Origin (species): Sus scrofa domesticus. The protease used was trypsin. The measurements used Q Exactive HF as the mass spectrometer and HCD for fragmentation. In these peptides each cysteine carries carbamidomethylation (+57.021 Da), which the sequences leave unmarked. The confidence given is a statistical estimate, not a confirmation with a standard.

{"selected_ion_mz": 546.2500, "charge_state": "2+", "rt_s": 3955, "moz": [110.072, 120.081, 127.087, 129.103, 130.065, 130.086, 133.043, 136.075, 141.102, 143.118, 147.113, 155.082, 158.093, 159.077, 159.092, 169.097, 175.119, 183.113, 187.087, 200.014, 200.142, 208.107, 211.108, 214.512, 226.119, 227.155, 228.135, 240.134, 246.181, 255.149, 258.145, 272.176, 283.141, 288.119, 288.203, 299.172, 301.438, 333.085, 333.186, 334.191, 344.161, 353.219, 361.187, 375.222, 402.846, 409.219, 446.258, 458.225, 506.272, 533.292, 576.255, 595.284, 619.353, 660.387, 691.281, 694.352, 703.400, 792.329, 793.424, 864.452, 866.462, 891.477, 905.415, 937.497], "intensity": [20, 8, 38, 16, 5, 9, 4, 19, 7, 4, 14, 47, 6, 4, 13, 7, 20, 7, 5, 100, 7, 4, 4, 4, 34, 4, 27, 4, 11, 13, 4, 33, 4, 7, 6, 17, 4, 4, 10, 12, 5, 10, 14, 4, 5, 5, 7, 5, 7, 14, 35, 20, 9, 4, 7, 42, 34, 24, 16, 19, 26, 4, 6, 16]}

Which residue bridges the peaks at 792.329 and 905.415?
The gap amounts to 113.086; the matching residue is leucine or isoleucine (L/I) at residue mass 113.084.

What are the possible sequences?
  WITDGPCSR [99%]

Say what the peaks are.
{"175.119": "y1+", "576.255": "y5+", "691.281": "y6+", "792.329": "y7+", "905.415": "y8+", "158.093": "y1-NH3+", "272.176": "a2+", "133.043": "immonium C(cam)", "159.092": "immonium W"}

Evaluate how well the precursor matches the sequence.
The deviation from the calculated m/z of 546.2506 is -1.0 ppm.